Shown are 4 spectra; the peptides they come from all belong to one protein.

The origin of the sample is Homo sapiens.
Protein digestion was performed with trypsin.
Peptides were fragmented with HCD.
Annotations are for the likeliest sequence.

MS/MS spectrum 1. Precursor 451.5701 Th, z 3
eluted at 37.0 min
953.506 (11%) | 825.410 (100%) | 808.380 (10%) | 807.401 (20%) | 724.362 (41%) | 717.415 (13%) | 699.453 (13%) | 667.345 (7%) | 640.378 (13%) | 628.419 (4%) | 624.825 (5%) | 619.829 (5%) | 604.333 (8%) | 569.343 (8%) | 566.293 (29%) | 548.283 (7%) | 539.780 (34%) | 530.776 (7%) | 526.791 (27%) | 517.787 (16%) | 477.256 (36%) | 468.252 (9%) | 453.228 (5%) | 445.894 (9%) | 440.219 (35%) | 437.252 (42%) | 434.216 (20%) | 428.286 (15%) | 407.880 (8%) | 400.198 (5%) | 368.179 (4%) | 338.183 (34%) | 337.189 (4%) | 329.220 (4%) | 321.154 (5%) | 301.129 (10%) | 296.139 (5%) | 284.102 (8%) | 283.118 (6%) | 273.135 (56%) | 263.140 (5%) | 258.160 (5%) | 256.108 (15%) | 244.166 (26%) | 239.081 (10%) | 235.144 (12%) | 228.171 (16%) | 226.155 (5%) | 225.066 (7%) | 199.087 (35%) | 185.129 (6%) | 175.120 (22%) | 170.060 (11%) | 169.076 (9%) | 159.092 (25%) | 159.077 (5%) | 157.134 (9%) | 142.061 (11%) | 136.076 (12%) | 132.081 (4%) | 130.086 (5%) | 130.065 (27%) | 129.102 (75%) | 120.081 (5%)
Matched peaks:
- y1, 175.120
- y2, 338.183
- y3, 437.252
- y4, 566.293
- y5, 667.345
- y6, 724.362
- y7, 825.410
- y8, 953.506
- y8²⁺, 477.256
- y9²⁺, 526.791
- y10²⁺, 619.829
- b2, 301.129
- b3, 400.198
- y2-NH3, 321.154
- y4-H2O, 548.283
- y7-H2O, 807.401
- y7-NH3, 808.380
- y8-H2O²⁺, 468.252
- y9-H2O²⁺, 517.787
- b2-H2O, 283.118
- b2-NH3, 284.102
- a2, 273.135
- prec-NH3³⁺, 445.894
- int TG, 159.077
- int VK, 228.171
- int VY-CO, 235.144
- int VY, 263.140
- int VKT, 329.220
- Imm-Y, 136.076
- Imm-W, 159.092
First choice: NWVKTGTEVYR
Confidence: secure
Could also be: none found

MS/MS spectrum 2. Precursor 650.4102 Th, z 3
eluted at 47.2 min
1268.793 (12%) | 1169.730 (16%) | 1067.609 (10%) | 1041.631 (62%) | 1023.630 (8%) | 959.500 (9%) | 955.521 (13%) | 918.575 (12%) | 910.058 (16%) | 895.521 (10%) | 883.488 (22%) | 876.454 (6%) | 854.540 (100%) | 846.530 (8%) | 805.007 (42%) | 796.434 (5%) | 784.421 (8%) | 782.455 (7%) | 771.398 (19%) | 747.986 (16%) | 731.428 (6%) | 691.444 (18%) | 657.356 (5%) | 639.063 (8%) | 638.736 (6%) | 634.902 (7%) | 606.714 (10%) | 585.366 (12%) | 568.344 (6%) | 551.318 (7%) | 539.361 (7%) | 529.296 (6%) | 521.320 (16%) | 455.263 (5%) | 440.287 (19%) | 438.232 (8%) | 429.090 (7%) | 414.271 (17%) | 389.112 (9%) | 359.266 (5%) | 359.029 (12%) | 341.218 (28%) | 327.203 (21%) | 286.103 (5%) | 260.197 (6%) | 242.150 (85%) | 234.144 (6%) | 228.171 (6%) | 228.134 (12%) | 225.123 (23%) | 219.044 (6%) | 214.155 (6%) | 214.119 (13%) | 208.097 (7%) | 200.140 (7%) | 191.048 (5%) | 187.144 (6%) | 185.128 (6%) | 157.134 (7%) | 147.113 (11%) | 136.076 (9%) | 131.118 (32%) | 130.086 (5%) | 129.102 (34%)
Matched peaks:
- y1, 147.113
- y2, 260.197
- y3, 359.266
- y9, 1041.631
- y9²⁺, 521.320
- y10, 1169.730
- y10²⁺, 585.366
- y11, 1268.793
- y11²⁺, 634.902
- y12²⁺, 691.444
- y13²⁺, 747.986
- y14²⁺, 805.007
- y15²⁺, 854.540
- y16²⁺, 918.575
- b2, 242.150
- b3, 341.218
- b4, 455.263
- b5, 568.344
- y1-H2O, 129.102
- y1-NH3, 130.086
- y9-H2O, 1023.630
- y16-NH3²⁺, 910.058
- b2-NH3, 225.123
- b4-NH3, 438.232
- b5-NH3, 551.318
- a2, 214.155
- int QV-CO, 200.140
- int VN, 214.119
- int QV, 228.134
- int VK, 228.171
- int VNL, 327.203
- int VNLL, 440.287
First choice: LQVNLLVKPSEKIQVLK
Confidence: secure
Could also be: none found

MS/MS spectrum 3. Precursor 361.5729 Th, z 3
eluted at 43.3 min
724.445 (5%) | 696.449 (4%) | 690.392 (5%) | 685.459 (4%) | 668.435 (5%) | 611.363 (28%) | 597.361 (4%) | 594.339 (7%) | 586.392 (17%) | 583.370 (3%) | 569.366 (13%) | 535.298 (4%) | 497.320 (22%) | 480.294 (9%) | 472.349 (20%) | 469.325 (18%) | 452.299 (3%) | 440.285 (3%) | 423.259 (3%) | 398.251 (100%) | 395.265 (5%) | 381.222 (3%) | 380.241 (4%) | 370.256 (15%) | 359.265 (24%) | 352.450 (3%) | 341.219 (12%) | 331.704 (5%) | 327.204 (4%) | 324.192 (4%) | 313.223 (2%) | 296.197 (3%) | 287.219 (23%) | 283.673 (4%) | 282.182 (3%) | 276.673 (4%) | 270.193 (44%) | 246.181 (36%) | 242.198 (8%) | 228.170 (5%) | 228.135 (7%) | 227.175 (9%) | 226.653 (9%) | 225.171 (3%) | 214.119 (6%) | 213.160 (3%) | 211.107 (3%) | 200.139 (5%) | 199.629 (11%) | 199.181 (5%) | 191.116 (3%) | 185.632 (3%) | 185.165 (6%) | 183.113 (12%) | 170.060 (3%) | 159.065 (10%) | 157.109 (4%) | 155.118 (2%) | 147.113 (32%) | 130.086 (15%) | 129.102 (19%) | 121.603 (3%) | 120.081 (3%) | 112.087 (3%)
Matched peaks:
- y1, 147.113
- y2, 246.181
- y3, 359.265
- y4, 472.349
- y5, 586.392
- y6, 685.459
- b2, 270.193
- b3, 398.251
- b3²⁺, 199.629
- b4, 497.320
- b5, 611.363
- b6, 724.445
- y1-H2O, 129.102
- y1-NH3, 130.086
- y2-H2O, 228.170
- y5-NH3, 569.366
- y6-NH3, 668.435
- b3-H2O, 380.241
- b3-NH3, 381.222
- b3-NH3²⁺, 191.116
- b4-NH3, 480.294
- b5-NH3, 594.339
- a2, 242.198
- a3, 370.256
- a4, 469.325
- a5, 583.370
- a6, 696.449
- int LV-CO, 185.165
- int LL-CO, 199.181
- int QV-CO, 200.139
- int LV, 213.160
- int VN, 214.119
- int LL, 227.175
- int QV, 228.135
- int VNL, 327.204
- int LQV, 341.219
- int VNLL, 440.285
- Imm-R-NH3, 112.087
First choice: RLQVNLLVK
Confidence: secure
Could also be: none found

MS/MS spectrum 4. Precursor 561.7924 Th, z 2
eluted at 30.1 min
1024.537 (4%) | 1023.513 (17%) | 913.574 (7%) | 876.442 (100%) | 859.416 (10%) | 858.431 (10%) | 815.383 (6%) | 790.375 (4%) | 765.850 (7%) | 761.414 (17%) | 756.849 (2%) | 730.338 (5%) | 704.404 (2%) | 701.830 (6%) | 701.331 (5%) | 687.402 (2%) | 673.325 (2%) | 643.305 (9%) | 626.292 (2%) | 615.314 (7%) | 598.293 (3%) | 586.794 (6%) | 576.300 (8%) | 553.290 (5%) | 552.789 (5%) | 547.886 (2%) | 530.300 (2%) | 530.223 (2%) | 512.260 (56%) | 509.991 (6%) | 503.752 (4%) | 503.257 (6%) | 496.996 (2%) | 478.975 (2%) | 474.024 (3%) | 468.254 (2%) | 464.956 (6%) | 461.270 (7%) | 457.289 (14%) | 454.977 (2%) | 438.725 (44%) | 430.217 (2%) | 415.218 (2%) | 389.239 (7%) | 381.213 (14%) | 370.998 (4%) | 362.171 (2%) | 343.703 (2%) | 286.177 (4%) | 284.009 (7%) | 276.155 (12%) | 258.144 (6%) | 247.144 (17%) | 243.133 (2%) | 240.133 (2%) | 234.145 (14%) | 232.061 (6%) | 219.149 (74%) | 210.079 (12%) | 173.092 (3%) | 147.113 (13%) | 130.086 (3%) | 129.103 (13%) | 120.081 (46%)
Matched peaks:
- y1, 147.113
- y2, 234.145
- y4, 461.270
- y5, 576.300
- y7, 761.414
- y7²⁺, 381.213
- y8, 876.442
- y8²⁺, 438.725
- y9, 1023.513
- y9²⁺, 512.260
- b2, 247.144
- b3, 362.171
- y1-H2O, 129.103
- y1-NH3, 130.086
- y8-H2O, 858.431
- y8-NH3, 859.416
- y8-NH3²⁺, 430.217
- y9-H2O²⁺, 503.257
- y9-NH3²⁺, 503.752
- a2, 219.149
- prec-H2O²⁺, 552.789
- Imm-F, 120.081
- prec-H2O²⁺ isotope, 553.290
First choice: VFN[+0.9840]GKDNISK
Confidence: secure
Could also be: none found

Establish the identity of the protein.
Platelet glycoprotein 4 (CD36, P16671).

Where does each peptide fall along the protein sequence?
NWVKTGTEVYR (53-63), VFNGKDNISK (214-223), RLQVNLLVK (386-394), LQVNLLVKPSEKIQVLK (387-403).

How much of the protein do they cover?
39/472 residues (8%).